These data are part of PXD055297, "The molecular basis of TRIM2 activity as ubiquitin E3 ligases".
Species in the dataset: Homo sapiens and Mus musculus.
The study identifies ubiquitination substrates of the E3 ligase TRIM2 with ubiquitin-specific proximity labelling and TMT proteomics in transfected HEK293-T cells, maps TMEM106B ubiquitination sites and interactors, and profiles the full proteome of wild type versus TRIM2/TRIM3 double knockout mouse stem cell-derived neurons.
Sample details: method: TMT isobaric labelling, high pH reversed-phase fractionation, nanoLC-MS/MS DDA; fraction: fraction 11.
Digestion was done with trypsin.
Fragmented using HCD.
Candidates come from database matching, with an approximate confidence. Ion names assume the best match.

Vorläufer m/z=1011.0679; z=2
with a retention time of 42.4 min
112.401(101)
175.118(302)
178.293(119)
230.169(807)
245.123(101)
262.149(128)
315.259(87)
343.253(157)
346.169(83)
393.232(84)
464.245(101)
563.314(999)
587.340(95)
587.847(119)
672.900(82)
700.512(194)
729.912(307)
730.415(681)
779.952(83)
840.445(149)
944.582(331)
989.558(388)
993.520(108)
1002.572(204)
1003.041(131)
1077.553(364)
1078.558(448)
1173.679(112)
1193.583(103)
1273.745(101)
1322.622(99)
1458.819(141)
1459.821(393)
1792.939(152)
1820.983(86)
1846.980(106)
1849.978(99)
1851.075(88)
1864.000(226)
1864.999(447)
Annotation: 175.118 is y1, 230.169 is intact tag, 245.123 is y2-NH3, 262.149 is y2, 315.259 is a1, 343.253 is b1, 346.169 is y3-NH3, 464.245 is y4, 563.314 is y5, 700.512 is b2, 729.912 is b9++, 944.582 is b4, 1077.553 is y10, 1078.558 is y10 isotope, 1173.679 is b6, 1458.819 is b9
Call: (tmt)-LK(tmt)EDTQVADVTTSR, very strong, 99%
Calculated mass: 2020.1206 Da
Bond coverage: 8 of 13
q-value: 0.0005
Precursor neutral mass: 2020.121 Da